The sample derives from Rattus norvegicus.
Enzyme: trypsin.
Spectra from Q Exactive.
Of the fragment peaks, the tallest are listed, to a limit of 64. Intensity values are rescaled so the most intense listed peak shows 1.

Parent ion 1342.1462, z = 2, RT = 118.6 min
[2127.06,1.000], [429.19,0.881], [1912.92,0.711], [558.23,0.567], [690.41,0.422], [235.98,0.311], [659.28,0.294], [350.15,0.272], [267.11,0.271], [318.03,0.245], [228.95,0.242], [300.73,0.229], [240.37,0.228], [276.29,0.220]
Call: (carb)-TFHETLNC(cam)C(cam)GSNTLTTLTTTVLR - 0.40 or another sequence or form - 0.60
Ions assigned: 429.19: b3, 558.23: b4, 659.28: b5, 690.41: y6